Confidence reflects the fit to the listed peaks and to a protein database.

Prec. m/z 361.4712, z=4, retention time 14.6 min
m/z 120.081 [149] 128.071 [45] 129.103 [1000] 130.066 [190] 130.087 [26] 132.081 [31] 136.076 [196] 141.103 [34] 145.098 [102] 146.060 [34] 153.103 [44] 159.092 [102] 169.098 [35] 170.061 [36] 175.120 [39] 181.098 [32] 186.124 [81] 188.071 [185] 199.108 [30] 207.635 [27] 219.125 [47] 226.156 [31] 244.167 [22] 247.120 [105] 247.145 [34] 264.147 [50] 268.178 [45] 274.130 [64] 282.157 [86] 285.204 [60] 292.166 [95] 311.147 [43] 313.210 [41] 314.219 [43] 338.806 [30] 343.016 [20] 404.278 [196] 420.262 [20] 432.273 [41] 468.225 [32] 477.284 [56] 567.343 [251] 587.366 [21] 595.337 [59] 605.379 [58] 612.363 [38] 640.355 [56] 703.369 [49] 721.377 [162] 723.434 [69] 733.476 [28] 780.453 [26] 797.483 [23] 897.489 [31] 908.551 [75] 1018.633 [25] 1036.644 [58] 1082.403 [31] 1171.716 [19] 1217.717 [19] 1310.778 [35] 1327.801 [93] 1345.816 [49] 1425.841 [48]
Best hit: RKFYKGKKYKP (confidence 99%)
Modified residues: none
Calculated monoisotopic mass: 1441.8558 Da
Explained intensity: 32%
From protein: Large ribosomal subunit protein uL29 (RPL35, P42766)
Protein positions: 70-80
Order not fixed by the main ion series: R1-K2
Peak identities:
m/z 120.081 [149](imm(F)) 128.071 [45](unknown) 129.103 [1000](unknown) 130.066 [190](unknown) 130.087 [26](unknown) 132.081 [31](unknown) 136.076 [196](imm(Y)) 141.103 [34](unknown) 145.098 [102](unknown) 146.060 [34](unknown) 153.103 [44](unknown) 159.092 [102](unknown) 169.098 [35](unknown) 170.061 [36](unknown) 175.120 [39](unknown) 181.098 [32](unknown) 186.124 [81](unknown) 188.071 [185](unknown) 199.108 [30](unknown) 207.635 [27](b3-H2O++) 219.125 [47](unknown) 226.156 [31](y2-H2O+) 244.167 [22](y2+) 247.120 [105](unknown) 247.145 [34](unknown) 264.147 [50](unknown) 268.178 [45](b2-NH3+) 274.130 [64](unknown) 282.157 [86](unknown) 285.204 [60](b2+) 292.166 [95](unknown) 311.147 [43](unknown) 313.210 [41](unknown) 314.219 [43](int KGK) 338.806 [30](unknown) 343.016 [20](unknown) 404.278 [196](a3+) 420.262 [20](int KKY) 432.273 [41](b3+) 468.225 [32](unknown) 477.284 [56](int YKGK) 567.343 [251](a4+) 587.366 [21](unknown) 595.337 [59](b4+) 605.379 [58](unknown) 612.363 [38](unknown) 640.355 [56](unknown) 703.369 [49](unknown) 721.377 [162](unknown) 723.434 [69](b5+) 733.476 [28](unknown) 780.453 [26](b6+) 797.483 [23](unknown) 897.489 [31](unknown) 908.551 [75](b7+) 1018.633 [25](b8-H2O+) 1036.644 [58](b8+) 1082.403 [31](unknown) 1171.716 [19](unknown) 1217.717 [19](unknown) 1310.778 [35](b10-NH3+) 1327.801 [93](b10+) 1345.816 [49](unknown) 1425.841 [48](unknown)

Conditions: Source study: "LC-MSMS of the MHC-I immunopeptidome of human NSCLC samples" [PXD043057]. The biological material was derived from Homo sapiens. Recorded for this sample: material: lung tumor tissue; clinical group: non-small cell lung carcinoma; extract: MHC class I immunoprecipitation (W6/32), eluted peptides. Protease: none. The experiment used orbitrap as its mass spectrometer.